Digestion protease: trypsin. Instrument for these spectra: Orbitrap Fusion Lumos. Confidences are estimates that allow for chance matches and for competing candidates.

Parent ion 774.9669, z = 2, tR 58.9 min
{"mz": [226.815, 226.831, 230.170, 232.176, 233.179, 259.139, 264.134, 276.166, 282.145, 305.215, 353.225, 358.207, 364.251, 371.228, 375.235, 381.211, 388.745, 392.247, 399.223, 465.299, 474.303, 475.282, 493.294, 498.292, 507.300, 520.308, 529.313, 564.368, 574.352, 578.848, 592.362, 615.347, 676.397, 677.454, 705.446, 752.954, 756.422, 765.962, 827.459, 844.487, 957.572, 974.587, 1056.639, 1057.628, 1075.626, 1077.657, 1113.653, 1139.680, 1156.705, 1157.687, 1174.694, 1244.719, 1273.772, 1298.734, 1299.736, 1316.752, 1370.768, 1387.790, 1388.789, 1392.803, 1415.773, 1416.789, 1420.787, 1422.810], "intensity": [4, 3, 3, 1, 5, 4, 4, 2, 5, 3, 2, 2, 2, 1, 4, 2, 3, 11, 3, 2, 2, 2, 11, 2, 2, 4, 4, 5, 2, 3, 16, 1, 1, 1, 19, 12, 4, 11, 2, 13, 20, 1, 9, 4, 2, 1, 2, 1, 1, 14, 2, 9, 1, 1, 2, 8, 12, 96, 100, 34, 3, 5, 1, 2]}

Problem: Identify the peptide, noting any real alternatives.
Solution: [TMTpro]-STVLAPTTVVTR
Estimated confidence: 0.99

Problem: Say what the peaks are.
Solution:
259.14 y2-NH3
276.17 y2
305.22 tag ion
358.21 y3-NH3
364.25 a1
375.24 y3
392.25 b1
399.22 internal PTTV
465.30 a2
474.30 y4
475.28 b2-H2O
493.29 b2
498.29 internal PTTVV
520.31 y10-NH3^2
564.37 a3
574.35 b3-H2O
592.36 b3
676.40 y6
677.45 a4
705.45 b4
756.42 y7-NH3
765.96 prec-H2O^2
827.46 y8-NH3
844.49 y8
957.57 y9
974.59 b7
1056.64 y10
1057.63 b8-H2O
1075.63 b8
1139.68 y11-H2O
1157.69 y11
1174.69 b9
1273.77 b10

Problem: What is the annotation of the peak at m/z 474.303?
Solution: That's y4 at m/z 474.303, in other words the last 4 residues (VVTR), charge 1+.

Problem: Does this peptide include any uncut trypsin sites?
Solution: No, none.